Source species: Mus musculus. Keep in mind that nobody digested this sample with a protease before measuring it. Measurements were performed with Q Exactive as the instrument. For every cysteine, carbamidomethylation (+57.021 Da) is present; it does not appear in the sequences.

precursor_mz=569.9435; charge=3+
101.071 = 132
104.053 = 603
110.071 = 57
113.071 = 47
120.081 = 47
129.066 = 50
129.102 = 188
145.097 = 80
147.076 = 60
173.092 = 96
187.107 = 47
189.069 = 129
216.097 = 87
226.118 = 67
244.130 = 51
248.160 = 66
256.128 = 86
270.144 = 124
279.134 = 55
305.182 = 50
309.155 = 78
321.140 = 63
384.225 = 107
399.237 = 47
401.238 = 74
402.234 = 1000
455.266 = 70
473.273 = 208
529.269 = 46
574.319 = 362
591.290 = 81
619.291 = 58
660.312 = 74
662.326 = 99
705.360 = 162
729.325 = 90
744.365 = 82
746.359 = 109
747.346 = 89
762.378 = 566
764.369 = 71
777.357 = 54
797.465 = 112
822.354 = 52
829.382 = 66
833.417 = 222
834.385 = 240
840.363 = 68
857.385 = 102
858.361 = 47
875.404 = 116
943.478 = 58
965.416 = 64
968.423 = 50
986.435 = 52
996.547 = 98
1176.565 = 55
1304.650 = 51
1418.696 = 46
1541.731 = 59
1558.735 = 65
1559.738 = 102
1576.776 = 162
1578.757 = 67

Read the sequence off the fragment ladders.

Converting the precursor at m/z 569.9435 (3+) to neutral mass gives 1706.809 Da.

The y ladder begins at 19.018 (water plus a proton) and is read from the C-terminus:
y2 248.160: +229.142 = tentatively K + T, order unknown
y3 305.182: +57.022 = G
y4 402.234: +97.052 = P
y5 473.273: +71.039 = A
y6 574.319: +101.046 = T
y7 705.360: +131.041 = M
y8 762.378: +57.018 = G
y9 833.417: +71.039 = A
y 1176.565: +343.148 = an unread stretch
y 1304.650: +128.085 = K
y 1418.696: +114.046 = N
y 1576.776: +158.080 = tentatively A + S, or G + T, order unknown
Between the last y ion and the whole peptide (MH+): 131.04 = M

We read the b series from the N-terminus, starting from a proton (1.007):
b2 189.069: +188.062 = tentatively G + M, or S + T, order unknown
b 660.312: +471.243 = an unread stretch
b 747.346: +87.034 = S
b 875.404: +128.058 = Q

From b 189.069, y 1576.776 and the neutral mass: 57.02 = G
From b 189.069, y 1418.696 and the neutral mass: 101.06 = T
From b 660.312, y 1176.565 and the neutral mass: 128.05 = tentatively Q, or A + G, order unknown

Result: MGTNK[128.05 Da]SQAGMTAPG[229.142 Da], incomplete where a mass is shown.

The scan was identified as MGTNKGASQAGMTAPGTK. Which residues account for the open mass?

GA accounts for the 128.05 gap (calc. 128.059).
TK accounts for the 229.142 gap (calc. 229.143).
The whole peptide comes to 1706.808 Da, against 1706.809 measured.

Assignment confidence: 99%
Fragment assignments:
- 101.071: imm(Q)
- 104.053: imm(M)
- 129.066: internal-GA
- 129.102: y1-H2O+
- 145.097: internal-TA-CO
- 173.092: internal-TA
- 189.069: b2+
- 216.097: internal-TN
- 226.118: internal-APG
- 248.160: y2+
- 256.128: internal-PGT
- 270.144: internal-TAP
- 305.182: y3+
- 384.225: y4-H2O+
- 402.234: y4+
- 473.273: y5+
- 574.319: y6+
- 660.312: b7+
- 705.360: y7+
- 744.365: y8-H2O+
- 747.346: b8+
- 762.378: y8+
- 833.417: y9+
- 857.385: b9-H2O+
- 875.404: b9+
- 986.435: b11-NH3+
- 1176.565: y13+
- 1304.650: y14+
- 1418.696: y15+
- 1559.738: y17-NH3+
- 1576.776: y17+